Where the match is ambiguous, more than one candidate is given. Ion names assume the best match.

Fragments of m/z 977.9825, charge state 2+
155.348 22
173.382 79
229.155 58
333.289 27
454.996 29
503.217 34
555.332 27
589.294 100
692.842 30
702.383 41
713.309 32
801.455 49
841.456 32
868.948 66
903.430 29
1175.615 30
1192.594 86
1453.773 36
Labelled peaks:
mz,ion
503.217,b4
589.294,y6
702.383,y7
1192.594,y11
Top candidate: EIMEFLNNYVIGQEGAK (0.90)
Modified residues: none | Calculated monoisotopic mass: 1953.9506 Da | Precursor error: -0.1 ppm | Bonds covered: 4 of 16 | Source protein: ATP-dependent Clp protease ATP-binding subunit ClpX (clpX, A0A0D8FYG8) | Species: Ferrimicrobium acidiphilum | Measured neutral mass: 1953.950 Da | Order not fixed by the main ion series: E1-E4, F5-L6, N7-V10, G12-K17

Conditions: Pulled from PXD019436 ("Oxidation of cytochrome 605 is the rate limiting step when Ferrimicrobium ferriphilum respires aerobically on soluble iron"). The sample material stems from Ferrimicrobium acidiphilum DSM 19497. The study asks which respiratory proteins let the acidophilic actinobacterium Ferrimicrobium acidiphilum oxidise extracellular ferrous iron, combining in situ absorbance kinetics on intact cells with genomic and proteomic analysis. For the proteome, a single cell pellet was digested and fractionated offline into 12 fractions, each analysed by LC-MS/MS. Sample conditions: strain: DSM 19497; material: cells. Digestion of the proteins employed trypsin. How were the spectra acquired? On Orbitrap Fusion, using HCD.